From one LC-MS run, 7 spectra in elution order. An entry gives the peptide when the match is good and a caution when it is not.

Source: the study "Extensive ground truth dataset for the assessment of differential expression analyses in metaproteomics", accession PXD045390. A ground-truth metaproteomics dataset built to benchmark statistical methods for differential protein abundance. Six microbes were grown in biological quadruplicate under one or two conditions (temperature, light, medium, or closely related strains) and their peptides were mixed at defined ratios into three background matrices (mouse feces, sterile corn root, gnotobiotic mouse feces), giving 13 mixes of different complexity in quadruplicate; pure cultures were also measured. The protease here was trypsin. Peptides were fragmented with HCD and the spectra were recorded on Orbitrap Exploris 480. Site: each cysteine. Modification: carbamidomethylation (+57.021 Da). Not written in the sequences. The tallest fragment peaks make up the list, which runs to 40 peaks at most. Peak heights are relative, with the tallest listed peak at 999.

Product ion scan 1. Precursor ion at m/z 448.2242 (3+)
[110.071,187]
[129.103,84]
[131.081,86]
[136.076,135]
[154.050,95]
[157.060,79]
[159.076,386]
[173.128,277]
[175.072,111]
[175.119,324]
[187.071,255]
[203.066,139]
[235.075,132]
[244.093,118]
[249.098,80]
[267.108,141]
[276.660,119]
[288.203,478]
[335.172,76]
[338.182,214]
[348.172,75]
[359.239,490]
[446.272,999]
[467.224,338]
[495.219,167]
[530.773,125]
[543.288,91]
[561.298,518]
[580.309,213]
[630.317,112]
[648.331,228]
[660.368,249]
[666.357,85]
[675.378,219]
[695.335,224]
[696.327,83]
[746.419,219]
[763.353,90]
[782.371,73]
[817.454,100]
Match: TVHEIDSDSALR [99%]
Modifications: none | Chemical formula: C55H91N17O22 | Bond coverage: 9 of 11
Assigned peaks:
175.119	y1
288.203	y2
359.239	y3
446.272	y4
561.298	y5
648.331	y6
763.353	y7
338.182	b3
467.224	b4
580.309	b5
695.335	b6
348.172	b6 2+
782.371	b7
543.288	y5-H2O
630.317	y6-H2O
173.128	a2
131.081	SA-CO internal
159.076	SA internal
175.072	DS-CO internal
203.066	DS internal
249.098	HE-H2O internal
267.108	HE internal
495.219	HEID internal
110.071	imm H

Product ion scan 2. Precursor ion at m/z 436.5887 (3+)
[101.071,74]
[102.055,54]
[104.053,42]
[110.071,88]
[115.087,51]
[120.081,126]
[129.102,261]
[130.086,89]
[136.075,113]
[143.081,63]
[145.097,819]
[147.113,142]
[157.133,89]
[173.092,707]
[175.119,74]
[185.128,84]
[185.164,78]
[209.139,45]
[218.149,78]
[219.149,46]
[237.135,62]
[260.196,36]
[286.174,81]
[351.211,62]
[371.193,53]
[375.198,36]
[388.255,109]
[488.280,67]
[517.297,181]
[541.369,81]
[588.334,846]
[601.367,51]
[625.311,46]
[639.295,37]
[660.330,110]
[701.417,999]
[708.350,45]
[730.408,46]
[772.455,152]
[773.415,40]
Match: HVLCEKPLALK [45%]; HVLCEKPIALK [45%]
Assigned peaks, taking the likeliest candidate:
147.113	y1
260.196	y2
541.369	y5
237.135	b2
639.295	b5
129.102	y1-H2O
130.086	y1-NH3
209.139	a2
102.055	imm E
110.071	imm H

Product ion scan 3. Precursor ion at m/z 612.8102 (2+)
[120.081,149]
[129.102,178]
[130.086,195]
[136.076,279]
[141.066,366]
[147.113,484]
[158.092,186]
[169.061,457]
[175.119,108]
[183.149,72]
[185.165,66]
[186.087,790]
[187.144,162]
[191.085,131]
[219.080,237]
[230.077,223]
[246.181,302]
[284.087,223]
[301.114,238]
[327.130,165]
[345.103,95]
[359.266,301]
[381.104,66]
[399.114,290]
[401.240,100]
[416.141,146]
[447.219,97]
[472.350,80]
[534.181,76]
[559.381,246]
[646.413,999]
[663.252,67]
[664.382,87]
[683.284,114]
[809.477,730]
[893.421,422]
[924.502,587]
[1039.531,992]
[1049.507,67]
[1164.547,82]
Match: ANDDYSSILVK [99%]
Modifications: none | Chemical formula: C53H85N13O20 | Bond coverage: 9 of 10
Assigned peaks:
147.113	y1
246.181	y2
359.266	y3
472.350	y4
559.381	y5
646.413	y6
809.477	y7
924.502	y8
1039.531	y9
186.087	b2
301.114	b3
416.141	b4
129.102	y1-H2O
130.086	y1-NH3
169.061	b2-NH3
284.087	b3-NH3
399.114	b4-NH3
158.092	a2
230.077	ND internal
345.103	NDD internal
401.240	SSIL internal
136.076	imm Y

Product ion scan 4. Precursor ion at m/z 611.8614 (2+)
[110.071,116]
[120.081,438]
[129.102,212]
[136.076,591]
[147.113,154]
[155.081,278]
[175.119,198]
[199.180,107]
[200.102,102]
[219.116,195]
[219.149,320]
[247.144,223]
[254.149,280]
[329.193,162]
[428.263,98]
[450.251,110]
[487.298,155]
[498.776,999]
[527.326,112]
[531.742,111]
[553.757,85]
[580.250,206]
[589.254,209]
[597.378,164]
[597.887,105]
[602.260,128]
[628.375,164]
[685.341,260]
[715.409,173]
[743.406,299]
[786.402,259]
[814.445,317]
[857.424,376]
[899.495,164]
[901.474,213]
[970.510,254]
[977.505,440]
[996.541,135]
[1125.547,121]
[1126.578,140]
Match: LLPPAAVVSAER [90%]
Modifications: none | Chemical formula: C55H95N15O16 | Bond coverage: 3 of 11
Assigned peaks:
175.119	y1
899.495	y9
450.251	y9 2+
996.541	y10
498.776	y10 2+
199.180	a2
Another precursor seems to contribute: VFYADTVVPGR (2+, m/z 612.33): b2 247.144, y3 329.193, y4 428.263, y5 527.326, y6 628.375, y7 743.406, y8 814.445, y9 977.505

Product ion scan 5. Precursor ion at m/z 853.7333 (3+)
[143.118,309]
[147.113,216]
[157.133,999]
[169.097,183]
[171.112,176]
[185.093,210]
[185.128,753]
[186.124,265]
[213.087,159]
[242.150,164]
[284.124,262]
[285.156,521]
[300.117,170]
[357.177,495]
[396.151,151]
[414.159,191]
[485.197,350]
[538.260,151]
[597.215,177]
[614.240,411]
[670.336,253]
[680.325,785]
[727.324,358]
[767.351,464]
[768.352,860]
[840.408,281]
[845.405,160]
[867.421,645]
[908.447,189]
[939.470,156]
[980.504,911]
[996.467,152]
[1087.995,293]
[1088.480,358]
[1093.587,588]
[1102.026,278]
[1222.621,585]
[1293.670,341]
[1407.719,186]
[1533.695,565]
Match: ALGDPADTSVVPGNHDAYVPGSYEK [90%]
Modifications: none | Chemical formula: C112H167N29O40 | Bond coverage: 6 of 24
Assigned peaks:
147.113	y1
680.325	y6
1533.695	y14
767.351	y14 2+
1102.026	y21 2+
185.128	b2
242.150	b3
357.177	b4
996.467	y9-NH3
157.133	a2
284.124	DPA internal
Another precursor seems to contribute: DPSNAEILVTENGGYK (2+, m/z 853.92): b2 213.087, b3 300.117, b4 414.159, b5 485.197, y5 538.260, b6 614.240, b7 727.324, y7 768.352, b8 840.408, y8 867.421, y9 980.504, y10 1093.587, y12 1293.670, y13 1407.719

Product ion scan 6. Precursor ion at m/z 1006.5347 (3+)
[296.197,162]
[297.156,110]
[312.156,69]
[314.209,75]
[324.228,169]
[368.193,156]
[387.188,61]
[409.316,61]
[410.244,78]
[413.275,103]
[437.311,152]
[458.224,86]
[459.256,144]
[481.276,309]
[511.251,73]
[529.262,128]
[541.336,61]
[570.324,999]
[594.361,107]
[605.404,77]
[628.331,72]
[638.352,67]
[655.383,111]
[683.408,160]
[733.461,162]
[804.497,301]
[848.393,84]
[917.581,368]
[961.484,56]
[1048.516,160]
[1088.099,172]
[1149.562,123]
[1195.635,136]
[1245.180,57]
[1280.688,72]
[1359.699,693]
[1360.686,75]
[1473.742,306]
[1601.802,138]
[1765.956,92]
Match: DTLGAAVSQPQALPEHGVTVVFVELPNTK [90%]
Modifications: none | Chemical formula: C135H217N35O43 | Bond coverage: 7 of 28
Assigned peaks:
459.256	y4
1765.956	y16
1088.099	y20 2+
1195.635	y22 2+
1245.180	y23 2+
1280.688	y24 2+
387.188	b4
458.224	b5
529.262	b6
628.331	b7
312.156	b3-H2O
511.251	b6-H2O

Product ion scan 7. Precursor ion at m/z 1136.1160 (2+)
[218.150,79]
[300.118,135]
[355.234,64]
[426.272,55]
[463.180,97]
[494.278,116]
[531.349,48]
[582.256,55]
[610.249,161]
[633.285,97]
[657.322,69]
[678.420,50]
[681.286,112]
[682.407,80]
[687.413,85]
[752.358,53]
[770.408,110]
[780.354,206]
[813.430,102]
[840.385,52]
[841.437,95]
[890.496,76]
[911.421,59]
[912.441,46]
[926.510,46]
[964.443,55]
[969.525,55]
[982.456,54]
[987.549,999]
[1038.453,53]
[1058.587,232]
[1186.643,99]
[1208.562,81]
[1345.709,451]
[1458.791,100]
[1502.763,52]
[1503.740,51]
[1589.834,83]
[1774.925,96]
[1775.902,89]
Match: LIQAAGGAMLPFADLDGIQTLR [90%]
Modifications: none | Chemical formula: C101H167N27O30S | Bond coverage: 7 of 21
Assigned peaks:
687.413	y6
1345.709	y12
1458.791	y13
1589.834	y14
1774.925	y17
355.234	b3
426.272	b4
813.430	b9
926.510	b10